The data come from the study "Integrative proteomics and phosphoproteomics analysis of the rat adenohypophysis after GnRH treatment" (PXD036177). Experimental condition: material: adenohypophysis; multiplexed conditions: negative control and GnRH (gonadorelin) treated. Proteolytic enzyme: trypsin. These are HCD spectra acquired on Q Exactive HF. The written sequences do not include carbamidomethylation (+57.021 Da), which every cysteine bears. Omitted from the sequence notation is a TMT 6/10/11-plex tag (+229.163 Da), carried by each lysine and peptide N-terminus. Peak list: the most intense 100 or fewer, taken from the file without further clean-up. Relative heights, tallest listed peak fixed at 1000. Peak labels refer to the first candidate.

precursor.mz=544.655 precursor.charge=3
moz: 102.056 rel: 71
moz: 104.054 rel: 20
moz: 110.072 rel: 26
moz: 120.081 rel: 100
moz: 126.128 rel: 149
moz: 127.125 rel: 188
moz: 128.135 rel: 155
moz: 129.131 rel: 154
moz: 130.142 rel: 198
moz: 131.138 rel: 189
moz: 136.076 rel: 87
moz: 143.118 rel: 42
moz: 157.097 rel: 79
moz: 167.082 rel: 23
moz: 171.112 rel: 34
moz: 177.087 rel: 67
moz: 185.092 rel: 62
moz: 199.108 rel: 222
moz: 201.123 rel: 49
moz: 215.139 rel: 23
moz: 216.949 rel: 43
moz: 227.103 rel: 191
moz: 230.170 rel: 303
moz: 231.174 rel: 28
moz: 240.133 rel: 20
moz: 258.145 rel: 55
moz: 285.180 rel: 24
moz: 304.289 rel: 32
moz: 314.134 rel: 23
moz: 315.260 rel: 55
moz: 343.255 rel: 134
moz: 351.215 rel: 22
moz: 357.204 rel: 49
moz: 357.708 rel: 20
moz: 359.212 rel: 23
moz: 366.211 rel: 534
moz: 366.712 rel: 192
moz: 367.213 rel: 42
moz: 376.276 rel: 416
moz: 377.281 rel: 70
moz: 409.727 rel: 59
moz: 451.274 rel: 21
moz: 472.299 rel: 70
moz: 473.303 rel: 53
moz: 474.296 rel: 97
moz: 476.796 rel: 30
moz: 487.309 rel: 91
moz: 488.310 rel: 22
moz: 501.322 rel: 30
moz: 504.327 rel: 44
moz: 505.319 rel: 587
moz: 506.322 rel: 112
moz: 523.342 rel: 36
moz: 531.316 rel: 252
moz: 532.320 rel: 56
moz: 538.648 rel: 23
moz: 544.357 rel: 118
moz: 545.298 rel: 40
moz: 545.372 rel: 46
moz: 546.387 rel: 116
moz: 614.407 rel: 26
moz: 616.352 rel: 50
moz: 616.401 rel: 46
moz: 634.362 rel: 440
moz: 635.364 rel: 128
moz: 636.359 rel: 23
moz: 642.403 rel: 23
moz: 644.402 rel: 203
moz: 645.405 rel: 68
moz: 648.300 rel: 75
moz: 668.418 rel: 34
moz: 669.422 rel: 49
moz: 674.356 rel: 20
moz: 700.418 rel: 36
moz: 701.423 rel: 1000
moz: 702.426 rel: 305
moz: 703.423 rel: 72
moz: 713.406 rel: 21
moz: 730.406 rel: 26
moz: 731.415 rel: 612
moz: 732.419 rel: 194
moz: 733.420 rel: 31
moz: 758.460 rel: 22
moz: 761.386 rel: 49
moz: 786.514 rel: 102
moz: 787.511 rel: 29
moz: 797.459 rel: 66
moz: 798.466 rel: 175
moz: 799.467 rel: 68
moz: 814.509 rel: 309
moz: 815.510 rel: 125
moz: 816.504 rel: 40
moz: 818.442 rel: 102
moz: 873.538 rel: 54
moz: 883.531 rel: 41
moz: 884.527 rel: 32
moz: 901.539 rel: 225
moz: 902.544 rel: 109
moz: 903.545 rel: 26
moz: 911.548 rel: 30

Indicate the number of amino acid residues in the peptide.
Length: 11 residues.

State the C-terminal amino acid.
That is lysine (K).

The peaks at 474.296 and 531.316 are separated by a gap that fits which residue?
The distance between the peaks is 57.020, which fits the residue mass of glycine (G), 57.021.

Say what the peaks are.
102.056	immonium E
104.054	immonium M
126.128	tag reporter
127.125	tag reporter
128.135	tag reporter
129.131	tag reporter
130.142	tag reporter
131.138	tag reporter
143.118	int GL-28
157.097	int SP-28
167.082	int SP-18
171.112	int GL
185.092	int SP
199.108	int PE-28
201.123	int LS
227.103	int PE
230.170	cleaved tag
231.174	cleaved tag 13C
240.133	int GLS-18
258.145	int GLS
314.134	int SPE
315.260	a1
343.255	b1
357.204	y4-18^2
357.708	y4-18^2 13C
366.211	y4^2
366.712	y4^2 13C
367.213	y4^2 13C2
376.276	y1
377.281	y1 13C
409.727	y5^2
474.296	b2
487.309	y2-18
488.310	y2-18 13C
505.319	y2
506.322	y2 13C
531.316	b3
532.320	b3 13C
538.648	parent-18^3
616.352	y3-18
634.362	y3
635.364	y3 13C
644.402	b4
645.405	b4 13C
701.423	b5
702.426	b5 13C
713.406	y4-18
731.415	y4
732.419	y4 13C
733.420	y4 13C2
786.514	a6
787.511	a6 13C
814.509	b6
815.510	b6 13C
818.442	y5
873.538	a7
883.531	b7-18
884.527	b7-18 13C
901.539	b7
902.544	b7 13C
903.545	b7 13C2

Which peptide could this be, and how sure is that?
- IMGLGLSPEEK	99%

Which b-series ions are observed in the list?
b1, b2, b3, b4, b5, b6 and b7.